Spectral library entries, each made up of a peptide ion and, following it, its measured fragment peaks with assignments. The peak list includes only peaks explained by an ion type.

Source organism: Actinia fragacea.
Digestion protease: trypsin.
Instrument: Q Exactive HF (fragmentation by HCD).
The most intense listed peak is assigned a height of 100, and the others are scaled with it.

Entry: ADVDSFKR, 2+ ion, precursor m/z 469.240
m/z:112.087 I:2 ann:R-NH3 immonium, m/z:120.080 I:3 ann:F immonium, m/z:159.076 I:20 ann:a2, m/z:175.118 I:27 ann:y1
m/z:187.071 I:28 ann:b2, m/z:187.107 I:23 ann:internal DV-CO, m/z:215.102 I:12 ann:internal DV, m/z:258.143 I:3 ann:a3
m/z:269.160 I:5 ann:y4^2, m/z:276.169 I:2 ann:internal FK, m/z:286.139 I:4 ann:b3, m/z:286.185 I:2 ann:y2-NH3
m/z:303.213 I:8 ann:y2, m/z:317.669 I:2 ann:y5-H2O^2, m/z:326.673 I:15 ann:y5^2, m/z:330.129 I:2 ann:internal DVD
m/z:367.200 I:4 ann:y6-H2O^2, m/z:376.207 I:30 ann:y6^2, m/z:401.164 I:2 ann:b4, m/z:433.720 I:18 ann:y7^2
m/z:450.280 I:10 ann:y3, m/z:460.232 I:3 ann:parent-H2O^2, m/z:519.302 I:2 ann:y4-H2O, m/z:520.282 I:2 ann:y4-NH3
m/z:537.312 I:57 ann:y4, m/z:634.326 I:5 ann:y5-H2O, m/z:635.312 I:6 ann:y5-NH3, m/z:652.338 I:100 ann:y5
m/z:733.396 I:2 ann:y6-H2O, m/z:734.384 I:2 ann:y6-NH3, m/z:751.406 I:39 ann:y6, m/z:866.432 I:16 ann:y7
Estimated probability: 99%

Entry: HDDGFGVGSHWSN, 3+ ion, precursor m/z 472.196
m/z:110.071 I:82 ann:H immonium, m/z:120.080 I:71 ann:F immonium, m/z:133.060 I:26 ann:y1, m/z:159.091 I:15 ann:W immonium
m/z:225.098 I:8 ann:a2, m/z:253.092 I:17 ann:b2, m/z:264.108 I:12 ann:internal GSH-H2O, m/z:282.118 I:50 ann:internal GSH
m/z:286.607 I:6 ann:b5^2, m/z:296.149 I:6 ann:internal HW-CO, m/z:324.144 I:15 ann:internal HW, m/z:350.108 I:10 ann:b3-H2O
m/z:368.118 I:11 ann:b3, m/z:406.169 I:5 ann:y3, m/z:411.175 I:11 ann:internal SHW, m/z:425.139 I:49 ann:b4
m/z:468.197 I:25 ann:internal GSHW, m/z:505.206 I:5 ann:b10^2, m/z:526.204 I:6 ann:y4-NH3, m/z:543.227 I:7 ann:y4
m/z:544.211 I:12 ann:a5, m/z:572.205 I:21 ann:b5, m/z:601.233 I:19 ann:a6, m/z:611.218 I:17 ann:b6-H2O
m/z:629.229 I:100 ann:b6, m/z:669.268 I:7 ann:y6-H2O, m/z:670.254 I:9 ann:y6-NH3, m/z:687.281 I:32 ann:y6
m/z:843.366 I:6 ann:y8, m/z:854.339 I:7 ann:b9-H2O
Estimated probability: 99%

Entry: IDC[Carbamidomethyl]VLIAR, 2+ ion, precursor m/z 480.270
m/z:133.043 I:34 ann:C(cam) immonium, m/z:158.092 I:4 ann:y1-NH3, m/z:175.118 I:26 ann:y1, m/z:201.122 I:27 ann:a2
m/z:229.117 I:20 ann:b2, m/z:229.128 I:6 ann:y2-NH3, m/z:232.110 I:14 ann:internal C[Carbamidomethyl]V-CO, m/z:246.155 I:13 ann:y2
m/z:260.105 I:8 ann:internal C[Carbamidomethyl]V, m/z:276.064 I:11 ann:internal DC[Carbamidomethyl], m/z:342.212 I:5 ann:y3-NH3, m/z:359.238 I:23 ann:y3
m/z:361.153 I:3 ann:a3, m/z:373.188 I:5 ann:internal C[Carbamidomethyl]VL, m/z:375.131 I:7 ann:internal DC[Carbamidomethyl]V, m/z:389.147 I:18 ann:b3
m/z:455.296 I:5 ann:y4-NH3, m/z:472.322 I:70 ann:y4, m/z:488.214 I:7 ann:b4, m/z:571.390 I:39 ann:y5
m/z:731.419 I:85 ann:y6, m/z:828.437 I:4 ann:y7-H2O, m/z:846.446 I:100 ann:y7
Estimated probability: 99%

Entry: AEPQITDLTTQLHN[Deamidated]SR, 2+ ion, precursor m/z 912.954
m/z:101.071 I:4 ann:Q immonium, m/z:110.072 I:3 ann:H immonium, m/z:173.092 I:9 ann:a2, m/z:175.118 I:6 ann:y1
m/z:198.123 I:9 ann:internal PQ-CO, m/z:201.086 I:8 ann:b2, m/z:226.118 I:92 ann:internal PQ, m/z:262.150 I:91 ann:y2
m/z:339.201 I:33 ann:internal PQI, m/z:377.176 I:39 ann:y3, m/z:426.197 I:12 ann:b4, m/z:440.248 I:9 ann:internal PQIT
m/z:514.234 I:18 ann:y4, m/z:539.280 I:7 ann:b5, m/z:555.274 I:17 ann:internal PQITD, m/z:627.318 I:11 ann:y5
m/z:700.359 I:6 ann:y12^2, m/z:755.377 I:7 ann:y6, m/z:803.907 I:12 ann:y14-H2O^2, m/z:812.914 I:100 ann:y14^2
m/z:856.420 I:13 ann:y7, m/z:957.472 I:28 ann:y8, m/z:1185.585 I:30 ann:y10, m/z:1286.628 I:74 ann:y11
m/z:1399.713 I:40 ann:y12, m/z:1563.761 I:6 ann:b14, m/z:1624.808 I:8 ann:y14
Estimated probability: 99%

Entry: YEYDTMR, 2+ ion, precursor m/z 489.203
m/z:102.055 I:5 ann:E immonium, m/z:104.053 I:14 ann:M immonium, m/z:112.087 I:2 ann:R-NH3 immonium, m/z:136.075 I:100 ann:Y immonium
m/z:158.092 I:3 ann:y1-NH3, m/z:175.118 I:10 ann:y1, m/z:265.117 I:37 ann:a2, m/z:289.132 I:3 ann:y2-NH3
m/z:293.112 I:13 ann:b2, m/z:306.157 I:2 ann:y2, m/z:380.143 I:3 ann:internal YDT, m/z:407.205 I:19 ann:y3
m/z:522.231 I:11 ann:y4, m/z:685.293 I:60 ann:y5, m/z:796.321 I:7 ann:y6-H2O, m/z:814.335 I:22 ann:y6
Estimated probability: 99%